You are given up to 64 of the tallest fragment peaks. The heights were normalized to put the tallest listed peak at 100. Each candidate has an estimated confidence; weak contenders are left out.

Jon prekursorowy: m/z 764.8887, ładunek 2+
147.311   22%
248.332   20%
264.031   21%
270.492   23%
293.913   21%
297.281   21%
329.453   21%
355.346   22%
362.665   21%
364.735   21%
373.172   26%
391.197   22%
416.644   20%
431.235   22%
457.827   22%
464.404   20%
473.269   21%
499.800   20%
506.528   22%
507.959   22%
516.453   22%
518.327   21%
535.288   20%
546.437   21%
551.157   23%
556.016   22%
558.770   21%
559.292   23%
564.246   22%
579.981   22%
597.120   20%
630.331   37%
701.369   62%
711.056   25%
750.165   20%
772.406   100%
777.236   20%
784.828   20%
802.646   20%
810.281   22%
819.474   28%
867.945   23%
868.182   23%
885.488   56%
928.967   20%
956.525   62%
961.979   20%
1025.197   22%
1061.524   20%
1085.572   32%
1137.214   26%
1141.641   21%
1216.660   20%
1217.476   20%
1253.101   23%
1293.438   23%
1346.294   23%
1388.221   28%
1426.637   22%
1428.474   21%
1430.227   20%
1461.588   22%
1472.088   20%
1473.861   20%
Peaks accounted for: {"y4": 431.235, "y5 +Q": 559.292, "y6 +A": 630.331, "y7 +A": 701.369, "y8 +A": 772.406, "y9 +L": 885.488, "y10 +A": 956.525, "y11 +E": 1085.572, "b4": 373.172}
Plausible peptides:
  VGESAEALAAAQAANR (0.99)
Formula: C62H105N21O24
Calculated monoisotopic mass: 1527.7641 Da
Mass error: -0.8 ppm
Explained intensity: 26%
Bonds covered: 9 of 15
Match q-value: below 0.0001
Taxon: Chlamydomonas reinhardtii
Stretches of unproven order: V1-S4, A13-R16

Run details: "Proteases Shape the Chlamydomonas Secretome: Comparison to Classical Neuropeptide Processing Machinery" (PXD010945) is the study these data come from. The sample originates from Chlamydomonas reinhardtii. Recorded for this sample: material: soluble secretome of mating gametes; extract: SDS-PAGE gel slice, tryptic digest. Digest: trypsin. What were the spectra measured on? Orbitrap Fusion.